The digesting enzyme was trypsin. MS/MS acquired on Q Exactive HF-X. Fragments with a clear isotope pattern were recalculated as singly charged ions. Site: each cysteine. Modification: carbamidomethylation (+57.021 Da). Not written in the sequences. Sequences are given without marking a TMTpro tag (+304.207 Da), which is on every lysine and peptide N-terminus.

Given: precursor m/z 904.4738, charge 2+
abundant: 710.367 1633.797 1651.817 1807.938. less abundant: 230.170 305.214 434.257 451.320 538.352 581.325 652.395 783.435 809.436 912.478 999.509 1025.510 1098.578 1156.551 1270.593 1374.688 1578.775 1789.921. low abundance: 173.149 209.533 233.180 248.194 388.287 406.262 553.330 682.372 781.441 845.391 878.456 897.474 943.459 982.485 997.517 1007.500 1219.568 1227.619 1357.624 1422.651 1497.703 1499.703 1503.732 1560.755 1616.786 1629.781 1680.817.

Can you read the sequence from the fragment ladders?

The uncharged mass of the precursor at m/z 904.4738 (2+) is 1806.933 Da.

y ladder, read from the C-terminal end, beginning with water plus a proton (19.018):
y1 451.320: +432.302 = K(+304.21)
y2 538.352: +87.032 = S
y3 652.395: +114.043 = N
y4 783.435: +131.040 = M
y5 912.478: +129.043 = perhaps E
y6 999.509: +87.031 = S
y7 1098.578: +99.069 = V
y8 1227.619: +129.041 = E
y9 1374.688: +147.069 = F
Last y ion to whole peptide (MH+): 433.25 = E with the terminal +304.21

From the N-terminus, the b series, with one proton (1.007) as its origin:
b1 434.257: +433.250 = E with the terminal +304.21
b2 581.325: +147.068 = F
b3 710.367: +129.042 = E
b4 809.436: +99.069 = V
b6 1025.510: +216.074 = perhaps D + T, or E + S (order unknown)
b7 1156.551: +131.041 = M
b8 1270.593: +114.042 = N
b9 1357.624: +87.031 = S
Step from the final b ion to the whole peptide (MH+ - H2O): 432.31 = K(+304.21)

Together the steps give EFEVS[gap 129.043]MNSK, with each open stretch written as its mass.

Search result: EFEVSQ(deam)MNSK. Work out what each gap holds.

Gap 129.043 -> Q(deam) (129.043)
The whole peptide comes to 1806.932 Da, against 1806.933 measured.

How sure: 0.99
What each peak is: {"whole tag": 305.214, "a1+": 406.262, "b1+": 434.257, "y1+": 451.320, "y2+": 538.352, "a2+": 553.330, "b2+": 581.325, "y3+": 652.395, "a3+": 682.372, "b3+": 710.367, "a4+": 781.441, "y4+": 783.435, "b4+": 809.436, "b5-H2O+": 878.456, "y5+": 912.478, "y6-NH3+": 982.485, "a6+": 997.517, "y6+": 999.509, "b6-H2O+": 1007.500, "b6+": 1025.510, "y7+": 1098.578, "b7+": 1156.551, "y8+": 1227.619, "b8+": 1270.593, "b9+": 1357.624, "y9+": 1374.688, "precursor+": 1807.938}